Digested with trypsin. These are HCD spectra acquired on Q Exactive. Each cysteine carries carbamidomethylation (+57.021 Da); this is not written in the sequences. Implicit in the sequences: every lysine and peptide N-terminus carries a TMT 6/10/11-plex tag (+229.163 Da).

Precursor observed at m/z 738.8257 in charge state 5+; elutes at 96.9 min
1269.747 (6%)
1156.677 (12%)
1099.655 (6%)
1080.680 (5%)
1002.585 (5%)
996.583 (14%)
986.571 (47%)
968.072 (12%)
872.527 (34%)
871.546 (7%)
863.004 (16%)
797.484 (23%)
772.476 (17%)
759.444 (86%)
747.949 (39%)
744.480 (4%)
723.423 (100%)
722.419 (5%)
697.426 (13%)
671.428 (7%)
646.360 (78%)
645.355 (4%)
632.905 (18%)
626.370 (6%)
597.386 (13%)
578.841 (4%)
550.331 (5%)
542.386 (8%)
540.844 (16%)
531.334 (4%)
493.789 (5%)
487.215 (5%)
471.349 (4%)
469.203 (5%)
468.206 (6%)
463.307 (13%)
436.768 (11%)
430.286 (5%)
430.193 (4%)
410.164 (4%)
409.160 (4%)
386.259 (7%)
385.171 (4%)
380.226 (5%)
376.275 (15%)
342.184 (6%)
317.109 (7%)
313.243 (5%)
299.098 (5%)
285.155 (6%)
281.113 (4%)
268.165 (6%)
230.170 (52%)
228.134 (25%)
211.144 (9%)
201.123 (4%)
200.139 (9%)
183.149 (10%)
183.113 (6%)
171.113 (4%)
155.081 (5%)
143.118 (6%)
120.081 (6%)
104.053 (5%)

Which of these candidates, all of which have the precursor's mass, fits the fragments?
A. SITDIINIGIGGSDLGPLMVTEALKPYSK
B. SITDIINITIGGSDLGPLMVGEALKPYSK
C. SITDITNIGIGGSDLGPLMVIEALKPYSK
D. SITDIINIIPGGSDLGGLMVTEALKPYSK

The answer is A, SITDIINIGIGGSDLGPLMVTEALKPYSK. Match counts for b and y ions: 22 for A, 16 for B, 14 for C and 19 for D.

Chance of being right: 99%
Labelled peaks: 104.053 imm M, 143.118 int IG-CO, 155.081 int GP, 171.113 int IG, 183.113 int VT-H2O, 183.149 int PL-CO, 200.139 int IN-CO, 201.123 int VT, 211.144 int PL, 228.134 int IN, 230.170 tag ion, 268.165 int LGP, 285.155 int NIG, 317.109 int GGSD, 342.184 int PLM, 376.275 y1, 430.286 b2, 463.307 y2, 471.349 int LK, 531.334 b3, 540.844 y5²⁺, 542.386 int ALK, 597.386 y6²⁺, 626.370 y3, 632.905 y7²⁺, 646.360 b4, 671.428 int EALK, 697.426 y8²⁺, 723.423 y4, 747.949 y9²⁺, 759.444 b5, 797.484 y10²⁺, 863.004 y11²⁺, 872.527 b6, 968.072 y13²⁺, 986.571 b7, 996.583 y14²⁺, 1080.680 y5, 1099.655 b8, 1156.677 b9